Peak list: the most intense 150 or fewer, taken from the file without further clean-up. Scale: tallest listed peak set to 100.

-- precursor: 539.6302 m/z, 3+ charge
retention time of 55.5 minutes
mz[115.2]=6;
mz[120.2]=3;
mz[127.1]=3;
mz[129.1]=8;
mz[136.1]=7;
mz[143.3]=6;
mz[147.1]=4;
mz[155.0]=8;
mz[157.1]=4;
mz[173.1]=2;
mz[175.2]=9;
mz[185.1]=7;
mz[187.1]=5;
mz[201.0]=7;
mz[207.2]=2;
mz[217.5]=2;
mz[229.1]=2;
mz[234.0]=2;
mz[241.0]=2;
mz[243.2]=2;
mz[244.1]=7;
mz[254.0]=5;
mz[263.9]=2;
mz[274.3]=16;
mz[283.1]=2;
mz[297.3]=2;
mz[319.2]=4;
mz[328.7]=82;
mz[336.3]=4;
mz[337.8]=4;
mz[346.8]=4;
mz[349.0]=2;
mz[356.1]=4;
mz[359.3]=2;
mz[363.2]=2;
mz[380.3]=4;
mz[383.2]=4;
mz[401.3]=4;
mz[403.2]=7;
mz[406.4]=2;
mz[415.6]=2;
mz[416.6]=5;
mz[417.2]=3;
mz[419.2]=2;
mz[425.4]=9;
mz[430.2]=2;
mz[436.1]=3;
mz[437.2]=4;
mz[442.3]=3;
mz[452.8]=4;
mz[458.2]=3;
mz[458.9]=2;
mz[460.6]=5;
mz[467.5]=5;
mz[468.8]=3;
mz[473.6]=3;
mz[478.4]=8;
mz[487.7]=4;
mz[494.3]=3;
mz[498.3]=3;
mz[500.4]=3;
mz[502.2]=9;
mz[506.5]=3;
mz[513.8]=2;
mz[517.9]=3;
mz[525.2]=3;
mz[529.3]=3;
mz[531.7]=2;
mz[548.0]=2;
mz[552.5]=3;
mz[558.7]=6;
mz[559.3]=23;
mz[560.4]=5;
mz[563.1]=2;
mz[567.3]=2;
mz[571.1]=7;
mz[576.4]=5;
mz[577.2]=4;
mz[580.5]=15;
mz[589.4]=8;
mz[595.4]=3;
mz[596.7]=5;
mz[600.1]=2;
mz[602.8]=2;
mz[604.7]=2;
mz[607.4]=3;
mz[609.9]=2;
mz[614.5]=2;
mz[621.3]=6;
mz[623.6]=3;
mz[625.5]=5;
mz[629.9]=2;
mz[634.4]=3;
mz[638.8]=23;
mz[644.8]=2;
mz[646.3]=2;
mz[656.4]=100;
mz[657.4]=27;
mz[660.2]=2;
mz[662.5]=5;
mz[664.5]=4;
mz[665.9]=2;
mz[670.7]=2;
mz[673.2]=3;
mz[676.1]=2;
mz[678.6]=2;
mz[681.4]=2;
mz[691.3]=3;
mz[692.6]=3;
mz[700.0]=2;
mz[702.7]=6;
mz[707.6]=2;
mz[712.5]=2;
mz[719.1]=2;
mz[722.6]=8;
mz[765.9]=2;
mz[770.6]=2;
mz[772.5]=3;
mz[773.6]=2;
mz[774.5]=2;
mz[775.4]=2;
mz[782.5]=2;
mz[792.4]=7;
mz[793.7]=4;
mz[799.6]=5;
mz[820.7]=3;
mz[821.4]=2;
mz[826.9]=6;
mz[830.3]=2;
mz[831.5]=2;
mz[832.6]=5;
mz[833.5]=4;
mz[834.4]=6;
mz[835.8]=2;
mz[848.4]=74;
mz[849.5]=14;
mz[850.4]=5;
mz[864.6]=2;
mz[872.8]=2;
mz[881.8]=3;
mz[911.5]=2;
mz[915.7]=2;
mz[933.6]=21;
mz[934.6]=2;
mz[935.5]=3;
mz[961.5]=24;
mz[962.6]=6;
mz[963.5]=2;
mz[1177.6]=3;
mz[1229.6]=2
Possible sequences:
1. EYRGTLAGLPGVEVR | 0.99
Modified residues: none; Chemical formula: C71H117N21O22; Monoisotopic mass: 1615.8682 Da; Precursor error: +0.3 ppm; Matched intensity: 45%; Backbone bonds with an ion: 7 of 14
Interpreted peaks: imm Y at 136.1, y1+ at 175.2, y2+ at 274.3, y6++ at 328.7, y3+ at 403.2, y4+ at 502.2, y5+ at 559.3, y5+ isotope at 560.4, b5-H2O+ at 589.4, y6+ at 656.4, y6+ isotope at 657.4, b8+ at 848.4, b8+ isotope at 849.5, b9+ at 961.5, b9+ isotope at 962.6

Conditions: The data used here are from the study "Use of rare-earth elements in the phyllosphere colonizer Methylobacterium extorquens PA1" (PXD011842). The material is from Methylorubrum extorquens PA1. Sample details: strain: PA1; material: bacterial cells. Protein cleavage by trypsin. Note that the data were acquired on Orbitrap Fusion with HCD fragmentation. The fragment scans are low resolution (about ±0.5 m/z).